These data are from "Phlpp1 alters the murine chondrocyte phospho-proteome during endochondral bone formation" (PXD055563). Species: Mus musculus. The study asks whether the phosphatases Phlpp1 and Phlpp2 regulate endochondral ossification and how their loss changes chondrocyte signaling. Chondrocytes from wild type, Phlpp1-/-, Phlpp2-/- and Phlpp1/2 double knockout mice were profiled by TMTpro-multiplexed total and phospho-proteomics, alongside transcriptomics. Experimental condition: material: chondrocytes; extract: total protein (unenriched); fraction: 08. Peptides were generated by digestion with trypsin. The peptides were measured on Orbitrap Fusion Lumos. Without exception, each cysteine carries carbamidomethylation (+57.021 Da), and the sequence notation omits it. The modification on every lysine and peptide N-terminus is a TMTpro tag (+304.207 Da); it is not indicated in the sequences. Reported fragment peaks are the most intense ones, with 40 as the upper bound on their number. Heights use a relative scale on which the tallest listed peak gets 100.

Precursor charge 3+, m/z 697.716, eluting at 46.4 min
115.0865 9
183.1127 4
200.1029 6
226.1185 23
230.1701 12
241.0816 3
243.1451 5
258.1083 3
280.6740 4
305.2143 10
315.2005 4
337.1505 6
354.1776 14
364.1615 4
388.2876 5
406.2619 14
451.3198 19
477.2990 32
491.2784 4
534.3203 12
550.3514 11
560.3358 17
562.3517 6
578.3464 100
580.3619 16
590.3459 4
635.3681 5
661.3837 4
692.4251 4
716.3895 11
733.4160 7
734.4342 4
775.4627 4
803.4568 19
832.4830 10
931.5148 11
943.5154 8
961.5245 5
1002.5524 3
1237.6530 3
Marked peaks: 451.3198 [y1 +K]; 580.3619 [y2 +E]; 733.4160 [y3 +H(+15.99)]; 832.4830 [y4 +V]; 961.5245 [y5 +E]; 406.2619 [b1 +T]; 477.2990 [b2 +A]; 578.3464 [b3 +T]; 803.4568 [b5 +PQ]; 931.5148 [b6 +Q]; 1002.5524 [b7 +A]; 562.3517 [y2-H2O]; 716.3895 [y3-NH3]; 943.5154 [y5-H2O]; 560.3358 [b3-H2O]; 550.3514 [a3]; 775.4627 [a5]; 200.1029 [internal-QA]; 226.1185 [internal-PQ]; 258.1083 [internal-QE]; 354.1776 [internal-PQQ]; 305.2143 [whole tag]
Top hit: TATPQQAQEVH(+15.99)EK [strong, 90%]
Mods: oxidation on H11 | Share of listed intensity explained: 78% | Bond coverage: 11 of 12 | Protein match: Triosephosphate isomerase (Tpi1, P17751) | Protein positions: 176-188 | Residues whose order the peaks leave open: P4-Q5